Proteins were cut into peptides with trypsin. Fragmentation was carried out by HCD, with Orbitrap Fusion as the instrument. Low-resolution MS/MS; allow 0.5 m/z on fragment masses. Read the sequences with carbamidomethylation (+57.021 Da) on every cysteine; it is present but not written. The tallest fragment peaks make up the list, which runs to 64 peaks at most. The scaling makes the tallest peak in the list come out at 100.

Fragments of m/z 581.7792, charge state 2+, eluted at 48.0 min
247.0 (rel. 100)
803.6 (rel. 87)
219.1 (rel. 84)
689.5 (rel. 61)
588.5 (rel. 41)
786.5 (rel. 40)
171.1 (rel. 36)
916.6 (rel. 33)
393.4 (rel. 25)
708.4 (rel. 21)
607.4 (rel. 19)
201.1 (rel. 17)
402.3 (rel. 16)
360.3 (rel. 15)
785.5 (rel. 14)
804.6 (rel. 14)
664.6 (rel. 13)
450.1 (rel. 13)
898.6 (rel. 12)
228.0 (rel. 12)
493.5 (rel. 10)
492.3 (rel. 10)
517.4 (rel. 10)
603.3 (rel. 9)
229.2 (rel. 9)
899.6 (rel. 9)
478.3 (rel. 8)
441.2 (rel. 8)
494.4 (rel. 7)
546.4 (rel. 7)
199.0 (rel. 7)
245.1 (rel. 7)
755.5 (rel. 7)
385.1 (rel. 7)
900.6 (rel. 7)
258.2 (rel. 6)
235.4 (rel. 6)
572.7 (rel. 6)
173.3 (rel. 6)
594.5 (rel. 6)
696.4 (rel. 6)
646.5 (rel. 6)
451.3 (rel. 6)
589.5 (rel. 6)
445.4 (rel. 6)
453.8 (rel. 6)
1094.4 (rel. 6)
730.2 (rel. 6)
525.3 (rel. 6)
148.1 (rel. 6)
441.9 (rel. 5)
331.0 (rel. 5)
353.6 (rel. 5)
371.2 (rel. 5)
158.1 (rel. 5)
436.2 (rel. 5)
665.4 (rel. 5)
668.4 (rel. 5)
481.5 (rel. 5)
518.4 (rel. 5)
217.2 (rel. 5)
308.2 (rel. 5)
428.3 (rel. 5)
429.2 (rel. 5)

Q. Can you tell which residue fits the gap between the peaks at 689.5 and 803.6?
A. A difference of 114.1 is observed; it matches asparagine (N), residue mass 114.0.

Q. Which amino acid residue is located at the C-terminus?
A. R (arginine).

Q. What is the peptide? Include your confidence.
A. DMLNTADNIR (confident, 99%)

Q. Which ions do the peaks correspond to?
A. y1-NH3 at 158.1, a2 at 219.1, b2 at 247.0, b3 at 360.3, y7-H2O++ at 393.4, y3 at 402.3, y8-H2O++ at 450.1, y4 at 517.4, y5 at 588.5, y5 iso1 at 589.5, b6 at 646.5, y6 at 689.5, y7-H2O at 785.5, y7-NH3 at 786.5, y7 at 803.6, y7 iso1 at 804.6, y8-H2O at 898.6, y8 at 916.6

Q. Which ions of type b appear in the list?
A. b2, b3 and b6.

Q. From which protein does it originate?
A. Protein GrpE (grpE, A0A2N9AZI5), residues 81 to 90.